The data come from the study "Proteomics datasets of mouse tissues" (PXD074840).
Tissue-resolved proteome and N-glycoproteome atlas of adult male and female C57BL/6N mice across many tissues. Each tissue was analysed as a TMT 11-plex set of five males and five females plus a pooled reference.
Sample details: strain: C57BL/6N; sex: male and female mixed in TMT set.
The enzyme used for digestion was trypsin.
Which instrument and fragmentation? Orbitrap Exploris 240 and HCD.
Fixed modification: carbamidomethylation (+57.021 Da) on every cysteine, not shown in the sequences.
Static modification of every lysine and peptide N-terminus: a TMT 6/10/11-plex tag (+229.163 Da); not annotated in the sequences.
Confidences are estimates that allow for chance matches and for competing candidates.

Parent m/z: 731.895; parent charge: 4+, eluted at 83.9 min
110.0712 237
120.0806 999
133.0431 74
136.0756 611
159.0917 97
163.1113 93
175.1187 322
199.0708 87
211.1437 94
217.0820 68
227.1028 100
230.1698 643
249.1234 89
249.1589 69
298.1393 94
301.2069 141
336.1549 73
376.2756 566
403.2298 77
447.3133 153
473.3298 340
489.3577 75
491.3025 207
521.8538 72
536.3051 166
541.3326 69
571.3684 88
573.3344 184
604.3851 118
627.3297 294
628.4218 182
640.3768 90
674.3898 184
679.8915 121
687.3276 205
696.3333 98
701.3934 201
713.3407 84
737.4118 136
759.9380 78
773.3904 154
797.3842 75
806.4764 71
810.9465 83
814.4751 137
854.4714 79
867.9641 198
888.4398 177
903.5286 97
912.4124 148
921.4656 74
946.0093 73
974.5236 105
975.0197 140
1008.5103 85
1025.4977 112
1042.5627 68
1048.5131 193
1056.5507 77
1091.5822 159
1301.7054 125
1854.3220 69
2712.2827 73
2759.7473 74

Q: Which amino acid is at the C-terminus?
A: R = arginine.

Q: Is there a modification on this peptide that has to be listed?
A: None to report.

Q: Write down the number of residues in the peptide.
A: A total of 22 residues.

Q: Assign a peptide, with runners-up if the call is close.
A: {"APNDFNLKDFNVGGYIQAVLDR": "99%"}

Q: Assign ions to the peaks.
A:
120.0806 imm. F
230.1698 tag ion
136.0756 imm. Y
175.1187 y1
627.3297 b4
701.3934 y6
867.9641 b11^2+
573.3344 y5
888.4398 b6
1091.5822 y10
301.2069 b1
975.0197 b14^2+ 13C
814.4751 y7
737.4118 b9^2+
679.8915 b8^2+
974.5236 b14^2+
810.9465 b10^2+
403.2298 y3
946.0093 b13^2+

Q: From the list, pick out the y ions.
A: y1, y3, y5, y6, y7 and y10.

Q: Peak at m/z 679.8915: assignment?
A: The peak at m/z 679.8915 belongs to b8^2+, i.e. the first 8 residues (APNDFNLK), charge 2+.